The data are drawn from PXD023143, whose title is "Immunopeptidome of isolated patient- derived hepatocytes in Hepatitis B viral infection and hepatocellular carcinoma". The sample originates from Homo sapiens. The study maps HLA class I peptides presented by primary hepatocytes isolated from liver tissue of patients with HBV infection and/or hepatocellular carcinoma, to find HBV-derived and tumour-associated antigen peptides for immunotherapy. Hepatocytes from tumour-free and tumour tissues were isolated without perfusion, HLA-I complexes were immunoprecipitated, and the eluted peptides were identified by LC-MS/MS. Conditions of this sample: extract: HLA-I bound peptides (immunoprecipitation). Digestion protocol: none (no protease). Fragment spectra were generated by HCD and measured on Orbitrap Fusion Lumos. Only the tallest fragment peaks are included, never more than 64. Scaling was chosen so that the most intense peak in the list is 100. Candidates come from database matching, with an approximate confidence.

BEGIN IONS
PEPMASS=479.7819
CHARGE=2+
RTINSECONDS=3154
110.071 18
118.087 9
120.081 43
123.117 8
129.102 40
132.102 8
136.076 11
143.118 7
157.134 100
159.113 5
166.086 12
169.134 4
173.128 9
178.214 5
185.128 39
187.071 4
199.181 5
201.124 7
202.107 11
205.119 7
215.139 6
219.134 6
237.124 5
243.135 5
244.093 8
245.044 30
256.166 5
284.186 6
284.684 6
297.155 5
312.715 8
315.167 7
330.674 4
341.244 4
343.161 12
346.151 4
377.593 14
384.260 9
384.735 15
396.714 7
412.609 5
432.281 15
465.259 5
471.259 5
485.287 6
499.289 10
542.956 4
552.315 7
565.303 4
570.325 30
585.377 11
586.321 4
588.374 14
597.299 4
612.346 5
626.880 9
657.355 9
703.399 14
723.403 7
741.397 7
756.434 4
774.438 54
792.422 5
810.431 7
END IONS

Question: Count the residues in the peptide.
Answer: The peptide has 10 residues.

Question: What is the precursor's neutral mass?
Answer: 957.549 Da. Working: subtract the proton mass 1.00728 from the m/z, then multiply by 2.

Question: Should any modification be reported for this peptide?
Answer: No, nothing to report.

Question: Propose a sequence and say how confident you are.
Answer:
1. AIADGVKVSV | firm, 99%

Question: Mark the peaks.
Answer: 157.134 [a2], 774.438 [y8], 185.128 [b2], 432.281 [y4], 588.374 [y6], 703.399 [y7], 343.161 [internal ADGV], 118.087 [y1], 384.260 [internal GVKV], 244.093 [internal ADG], 205.119 [y2], 256.166 [b3]